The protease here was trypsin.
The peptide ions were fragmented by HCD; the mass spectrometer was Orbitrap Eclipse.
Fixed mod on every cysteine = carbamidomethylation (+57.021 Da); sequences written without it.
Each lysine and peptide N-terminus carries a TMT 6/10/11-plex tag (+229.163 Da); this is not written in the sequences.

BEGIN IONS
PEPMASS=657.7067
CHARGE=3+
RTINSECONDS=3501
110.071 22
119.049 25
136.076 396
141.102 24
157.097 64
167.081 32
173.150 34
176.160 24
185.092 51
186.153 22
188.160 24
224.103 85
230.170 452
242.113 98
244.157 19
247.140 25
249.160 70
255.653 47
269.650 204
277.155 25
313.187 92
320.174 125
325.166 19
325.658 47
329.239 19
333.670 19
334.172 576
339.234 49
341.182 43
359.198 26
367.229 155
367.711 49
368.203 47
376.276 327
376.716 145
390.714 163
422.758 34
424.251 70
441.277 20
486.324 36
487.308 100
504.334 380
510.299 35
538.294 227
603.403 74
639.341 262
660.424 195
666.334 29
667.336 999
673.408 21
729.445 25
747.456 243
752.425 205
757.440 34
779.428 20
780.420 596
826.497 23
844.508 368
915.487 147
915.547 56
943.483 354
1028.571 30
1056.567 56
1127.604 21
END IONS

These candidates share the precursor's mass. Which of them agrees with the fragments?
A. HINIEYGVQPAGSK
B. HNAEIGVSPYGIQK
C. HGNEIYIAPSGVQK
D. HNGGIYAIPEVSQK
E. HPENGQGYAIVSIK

Candidate C: HGNEIYIAPSGVQK. Totals of matched b and y ions: 4 for A, 4 for B, 19 for C, 5 for D and 2 for E.

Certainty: high
Assigned peaks: 667.336 b4, 780.420 b5, 334.172 b4++, 230.170 cleaved tag, 136.076 Imm-Y, 504.334 y2, 844.508 y6, 943.483 b6, 376.276 y1, 639.341 a4, 747.456 y5, 538.294 b3, 752.425 a5, 269.650 b3++, 660.424 y4, 390.714 b5++, 367.229 b1, 915.487 a6, 487.308 y2-NH3, 242.113 int(PSG), 224.103 int(PSG-H2O), 603.403 y3, 424.251 b2, 249.160 int(IY-CO), 157.097 int(GV), 915.547 y7, 1056.567 b7, 185.092 int(PS), 339.234 a1, 325.658 b4-NH3++, 341.182 int(PSGV), 486.324 y2-H2O, 510.299 a3, 422.758 y6++, 167.081 int(PS-H2O), 1028.571 a7, 729.445 y5-H2O, 277.155 int(IY), 826.497 y6-H2O, 110.071 Imm-H, 1127.604 b8, 244.157 y2-NH3++, 325.166 b4-H2O++